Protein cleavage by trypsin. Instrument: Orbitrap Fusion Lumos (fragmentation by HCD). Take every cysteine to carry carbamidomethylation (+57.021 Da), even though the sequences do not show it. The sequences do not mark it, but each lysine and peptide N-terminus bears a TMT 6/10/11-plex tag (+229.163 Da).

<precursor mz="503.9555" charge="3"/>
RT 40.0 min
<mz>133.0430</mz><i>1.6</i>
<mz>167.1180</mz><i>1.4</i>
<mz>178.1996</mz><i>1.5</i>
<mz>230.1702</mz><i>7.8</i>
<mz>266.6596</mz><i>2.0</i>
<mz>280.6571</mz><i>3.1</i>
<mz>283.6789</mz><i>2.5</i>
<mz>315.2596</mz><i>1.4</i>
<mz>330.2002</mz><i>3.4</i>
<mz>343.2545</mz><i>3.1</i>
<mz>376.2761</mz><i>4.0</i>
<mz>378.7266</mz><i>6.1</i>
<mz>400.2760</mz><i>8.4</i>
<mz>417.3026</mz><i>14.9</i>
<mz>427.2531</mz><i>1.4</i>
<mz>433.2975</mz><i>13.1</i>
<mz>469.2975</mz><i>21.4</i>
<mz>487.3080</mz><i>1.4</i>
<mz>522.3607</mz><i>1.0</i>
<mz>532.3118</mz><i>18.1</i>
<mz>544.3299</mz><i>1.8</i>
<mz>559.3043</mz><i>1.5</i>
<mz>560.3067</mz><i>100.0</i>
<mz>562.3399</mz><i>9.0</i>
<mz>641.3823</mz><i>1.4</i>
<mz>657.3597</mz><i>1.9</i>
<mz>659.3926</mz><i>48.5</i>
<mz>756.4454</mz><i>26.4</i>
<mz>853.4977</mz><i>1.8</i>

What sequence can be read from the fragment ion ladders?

The neutral mass is 1508.845 Da for the 3+ precursor at m/z 503.9555.

y ions in order from the C-terminus, measured from water plus a proton (19.018):
y1 376.2761: +357.2583 = K(+229.16)
y2 433.2975: +57.0214 = G
y3 562.3399: +129.0424 = E
y4 659.3926: +97.0527 = P
y5 756.4454: +97.0528 = P
y6 853.4977: +97.0523 = P
Last y ion to whole peptide (MH+): 656.35 = an unassigned stretch

Series: b; read from: N-terminus; start: a proton (1.007):
b1 343.2545: +342.2472 = L/I with the terminal +229.16
b2 400.2760: +57.0215 = G
b3 560.3067: +160.0307 = C(+57.02)
b4 657.3597: +97.0530 = P

This spectrum was matched to LGCPPPPEGK, which has a computed mass of 1508.843 Da. Telling L from I takes more than these masses.

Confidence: high
Labelled peaks: y1 376.2761 | y2 433.2975 | y3 562.3399 | y4 659.3926 | y4++ 330.2002 | y5 756.4454 | y5++ 378.7266 | y6 853.4977 | y6++ 427.2531 | b1 343.2545 | b2 400.2760 | b3 560.3067 | b4 657.3597 | y3-H2O 544.3299 | y4-H2O 641.3823 | a1 315.2596 | a3 532.3118 | immonium C(cam) 133.0430 | intact tag 230.1702